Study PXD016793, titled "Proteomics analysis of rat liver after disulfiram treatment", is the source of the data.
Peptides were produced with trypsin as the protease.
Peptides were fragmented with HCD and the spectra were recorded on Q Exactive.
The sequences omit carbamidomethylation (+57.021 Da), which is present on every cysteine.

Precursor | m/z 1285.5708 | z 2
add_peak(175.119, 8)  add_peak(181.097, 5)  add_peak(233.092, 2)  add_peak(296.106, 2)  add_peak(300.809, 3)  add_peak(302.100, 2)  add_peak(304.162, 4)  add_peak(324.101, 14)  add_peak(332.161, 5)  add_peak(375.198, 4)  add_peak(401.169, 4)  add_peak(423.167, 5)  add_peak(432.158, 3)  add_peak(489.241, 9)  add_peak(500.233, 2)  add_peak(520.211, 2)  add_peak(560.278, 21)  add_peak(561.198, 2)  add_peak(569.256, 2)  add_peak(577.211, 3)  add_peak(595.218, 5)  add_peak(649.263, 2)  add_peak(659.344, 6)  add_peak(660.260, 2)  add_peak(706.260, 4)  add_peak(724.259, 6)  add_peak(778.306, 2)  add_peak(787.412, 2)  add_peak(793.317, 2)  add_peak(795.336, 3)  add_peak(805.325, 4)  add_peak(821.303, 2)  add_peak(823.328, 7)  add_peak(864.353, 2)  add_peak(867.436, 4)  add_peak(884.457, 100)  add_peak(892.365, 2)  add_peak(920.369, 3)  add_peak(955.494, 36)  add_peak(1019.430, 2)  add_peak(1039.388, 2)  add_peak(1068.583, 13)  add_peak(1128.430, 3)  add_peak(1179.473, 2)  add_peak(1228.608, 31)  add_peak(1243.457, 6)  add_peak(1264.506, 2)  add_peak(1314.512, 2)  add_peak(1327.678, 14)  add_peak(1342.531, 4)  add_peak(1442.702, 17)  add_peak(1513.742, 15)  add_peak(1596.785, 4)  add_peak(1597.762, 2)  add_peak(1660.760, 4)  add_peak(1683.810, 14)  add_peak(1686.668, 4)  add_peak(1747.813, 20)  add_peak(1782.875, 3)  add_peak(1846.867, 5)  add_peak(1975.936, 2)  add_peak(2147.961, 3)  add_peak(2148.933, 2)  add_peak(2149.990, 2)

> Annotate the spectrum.
y1 +R (175.119) | y2 +E (304.162) | y3 +A (375.198) | y4 +N (489.241) | y5 +A (560.278) | y6 +V (659.344) | y7 +Q (787.412) | y8 +P (884.457) | y9 +A (955.494) | y10 +L (1068.583) | y11 +C (1228.608) | y12 +V (1327.678) | y13 +D (1442.702) | y14 +A (1513.742) | y15 +M(+15.99) (1660.760) | y16 +S (1747.813) | y17 +V (1846.867) | y18 +E (1975.936) | y20 +GD (2147.961) | b2 +YC (324.101) | b3 +V (423.167) | b5 +GD (595.218) | b6 +E (724.259) | b7 +V (823.328) | b10 +SM(+15.99)A (1128.430) | b11 +D (1243.457) | b12 +V (1342.531) | b15 +CLA (1686.668) | y8-NH3 (867.436) | y15-CH4SO (1596.785) | y16-CH4SO (1683.810) | y17-CH4SO (1782.875) | b5-H2O (577.211) | b7-H2O (805.325) | b9-H2O (1039.388) | a2 (296.106) | a7 (795.336) | internal GDE (302.100) | internal VGDE (401.169) | internal CVGD (432.158)

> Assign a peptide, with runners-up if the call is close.
YCVGDEVSM(+15.99)ADVCLAPQVANAER (0.99)

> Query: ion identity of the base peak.
m/z 884.457 = y8; the last 8 residues (PQVANAER), charge 1+.

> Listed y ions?
y1, y2, y3, y4, y5, y6, y7, y8, y9, y10, y11, y12, y13, y14, y15, y16, y17, y18 and y20.

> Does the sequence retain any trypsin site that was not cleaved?
No.